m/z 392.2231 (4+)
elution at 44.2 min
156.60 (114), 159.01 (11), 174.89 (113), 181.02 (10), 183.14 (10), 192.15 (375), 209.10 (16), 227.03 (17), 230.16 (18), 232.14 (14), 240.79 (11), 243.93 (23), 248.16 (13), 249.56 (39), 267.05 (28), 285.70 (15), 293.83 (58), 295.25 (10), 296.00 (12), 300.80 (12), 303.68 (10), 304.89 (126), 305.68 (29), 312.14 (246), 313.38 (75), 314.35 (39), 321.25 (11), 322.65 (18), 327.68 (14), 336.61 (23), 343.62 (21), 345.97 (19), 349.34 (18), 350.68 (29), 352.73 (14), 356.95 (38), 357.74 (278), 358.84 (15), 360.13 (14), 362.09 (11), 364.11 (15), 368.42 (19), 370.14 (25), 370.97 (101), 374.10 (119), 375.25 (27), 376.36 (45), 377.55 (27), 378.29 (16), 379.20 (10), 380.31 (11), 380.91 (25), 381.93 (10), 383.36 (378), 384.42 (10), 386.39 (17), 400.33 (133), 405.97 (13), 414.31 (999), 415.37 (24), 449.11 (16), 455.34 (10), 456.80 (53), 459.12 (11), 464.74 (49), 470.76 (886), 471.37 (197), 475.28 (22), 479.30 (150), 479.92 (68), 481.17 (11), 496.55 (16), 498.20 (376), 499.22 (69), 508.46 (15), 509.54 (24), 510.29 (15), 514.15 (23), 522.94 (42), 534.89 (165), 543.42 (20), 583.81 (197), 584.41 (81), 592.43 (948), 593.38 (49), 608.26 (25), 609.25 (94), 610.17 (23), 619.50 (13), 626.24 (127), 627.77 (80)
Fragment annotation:
ion	m/z
b5++	414.31
b8++	592.43
b6++	470.76
y3+	383.36
y4+	498.20
y3++	192.15
b4++	357.74
y2+	312.14
b8-NH3++ or b8-H2O++	583.81
b7++	534.89
y5+	626.24
y2++	156.60
y5-NH3+	609.25
b9++	627.77
y4+ 13C	499.22
y6++	370.14
y5-H2O+	608.26
y5-NH3+ 13C	610.17
y3+ 13C	384.42
Peptide: (+229.16)-RAEQLLQDAHR, probability 0.99
Molecular formula: C63[13C]4H113N22[15N]O20 | Theoretical neutral mass: 1564.8637 Da | Mass error: -0.2 ppm | Explained intensity: 69% | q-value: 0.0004 | Protein match: Laminin subunit beta-2 (Lamb2, Q61292) | Protein positions: 1583-1593 | Protein's organism: Mus musculus

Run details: Origin (species): Mus musculus. Peptides were generated by digestion with trypsin. MS2 spectra: CID, acquired on Orbitrap Fusion Lumos. Fragment masses are of low resolution, good to about 0.5 m/z.